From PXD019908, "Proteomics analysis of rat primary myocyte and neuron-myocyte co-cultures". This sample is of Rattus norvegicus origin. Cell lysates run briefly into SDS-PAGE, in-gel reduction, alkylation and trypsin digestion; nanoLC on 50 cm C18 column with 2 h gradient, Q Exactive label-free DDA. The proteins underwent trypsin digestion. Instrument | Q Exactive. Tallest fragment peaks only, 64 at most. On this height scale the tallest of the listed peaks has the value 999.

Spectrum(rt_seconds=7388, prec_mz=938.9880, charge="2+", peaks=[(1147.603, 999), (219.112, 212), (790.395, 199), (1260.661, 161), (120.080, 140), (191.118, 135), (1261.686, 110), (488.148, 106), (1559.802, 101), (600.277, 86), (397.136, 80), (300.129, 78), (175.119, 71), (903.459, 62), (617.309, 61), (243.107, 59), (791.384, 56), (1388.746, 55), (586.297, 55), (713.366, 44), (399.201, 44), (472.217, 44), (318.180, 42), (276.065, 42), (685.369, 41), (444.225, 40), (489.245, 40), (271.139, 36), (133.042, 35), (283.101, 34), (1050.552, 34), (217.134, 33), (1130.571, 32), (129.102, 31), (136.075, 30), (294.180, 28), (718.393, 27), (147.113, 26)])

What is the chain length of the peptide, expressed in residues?
It has 16 residues.

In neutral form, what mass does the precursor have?
Take the m/z, subtract 1.00728, multiply what remains by 2, and you get 1875.961 Da.

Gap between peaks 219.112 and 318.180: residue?
Observed difference: 99.068. Matching residue: valine (V). Residue mass: 99.068.

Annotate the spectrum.
175.119 = y1 +R; 586.297 = y4 +TYF; 790.395 = y6 +GF; 903.459 = y7 +I; 1050.552 = y8 +F; 1147.603 = y9 +P; 1260.661 = y10 +L; 1388.746 = y11 +Q; 1559.802 = y13 +GN; 219.112 = b2 +AF; 318.180 = b3 +V; 489.245 = b5 +GN; 617.309 = b6 +Q; 1130.571 = y9-NH3; 472.217 = b5-NH3; 600.277 = b6-NH3; 713.366 = b7-NH3; 191.118 = a2; 243.107 = NQ internal; 271.139 = VGN internal; 300.129 = GNQ internal; 399.201 = VGNQ internal; 120.080 = imm F; 136.075 = imm Y

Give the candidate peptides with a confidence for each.
AFVGNQLPFIGFTYFR [confident]

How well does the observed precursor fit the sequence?
The expected m/z is 938.9909, making the error -3.1 ppm.

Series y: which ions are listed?
y1, y4, y6, y7, y8, y9, y10, y11 and y13.